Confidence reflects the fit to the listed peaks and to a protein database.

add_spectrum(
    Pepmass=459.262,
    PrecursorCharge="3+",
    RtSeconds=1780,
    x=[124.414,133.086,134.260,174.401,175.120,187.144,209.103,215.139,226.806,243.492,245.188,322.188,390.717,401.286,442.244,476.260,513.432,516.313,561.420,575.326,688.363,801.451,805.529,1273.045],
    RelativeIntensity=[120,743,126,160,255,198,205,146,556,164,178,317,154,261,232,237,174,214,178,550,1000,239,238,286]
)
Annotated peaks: 175.120 y1 +R; 401.286 y3 +LL; 516.313 y4 +D; 688.363 y6 +GD; 801.451 y7 +I; 209.103 b2 +HA; 322.188 b3 +L; 476.260 b5 +PG; 575.326 b6 +V; 442.244 y8-NH3²⁺
ID: HALPGVIGDDLLR
Reliability: high, 99%
Close rivals: -
Mods: none
Chemical formula: C61H102N18O18
Matched intensity: 51%
Order not fixed by the main ion series: H1-A2, P4-G5, G8-D9

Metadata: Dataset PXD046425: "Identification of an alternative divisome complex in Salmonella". The sample analysed here came from Salmonella enterica subsp. enterica serovar Typhimurium str. SL1344. Digestion was done with trypsin. Tandem mass spectra were obtained on Orbitrap Exploris 240.